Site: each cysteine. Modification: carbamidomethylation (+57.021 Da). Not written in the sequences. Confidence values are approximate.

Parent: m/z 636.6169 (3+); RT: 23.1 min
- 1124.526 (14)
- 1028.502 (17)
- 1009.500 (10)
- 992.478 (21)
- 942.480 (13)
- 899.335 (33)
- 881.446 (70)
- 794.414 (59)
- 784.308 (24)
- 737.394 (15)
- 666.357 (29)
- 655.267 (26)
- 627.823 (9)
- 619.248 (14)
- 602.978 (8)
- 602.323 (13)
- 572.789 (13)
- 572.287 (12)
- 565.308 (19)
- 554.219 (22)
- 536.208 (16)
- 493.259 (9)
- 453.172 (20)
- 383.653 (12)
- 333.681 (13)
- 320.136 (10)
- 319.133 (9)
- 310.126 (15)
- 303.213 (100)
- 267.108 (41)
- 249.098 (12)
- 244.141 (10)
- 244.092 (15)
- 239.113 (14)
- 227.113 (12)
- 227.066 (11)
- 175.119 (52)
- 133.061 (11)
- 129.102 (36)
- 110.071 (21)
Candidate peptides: {"HEADTTEDQSGATFDKR": 0.99}
Calculated mass: 1906.8293 Da
Error: -0.2 ppm
Share of listed intensity explained: 77%
Observed mass: 1906.829 Da
Interpreted peaks:
303.213,y2
881.446,y8
794.414,y7
175.119,y1
267.108,b2
899.335,b8
666.357,y5
655.267,b6
784.308,b7
554.219,b5
992.478,y9-NH3
110.071,imm H
453.172,b4
565.308,y4
536.208,b5-H2O
244.092,int DQ
737.394,y6
239.113,a2
1124.526,y10
333.681,y5(2+)
249.098,b2-H2O
383.653,b7-H2O(2+)
1009.500,y9
320.136,b3-H2O
319.133,b6-H2O(2+)

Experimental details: The material is from Homo sapiens. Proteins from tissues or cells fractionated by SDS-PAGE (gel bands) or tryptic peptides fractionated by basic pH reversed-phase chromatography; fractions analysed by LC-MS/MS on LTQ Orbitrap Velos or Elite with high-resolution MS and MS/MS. Sample conditions: clinical group: histologically normal; time: adult; material: frontal cortex; extract: basic reversed-phase peptide fractionation; method: basic reversed-phase fractionation, LTQ Orbitrap Elite; fraction: 02. Fragmentation | HCD.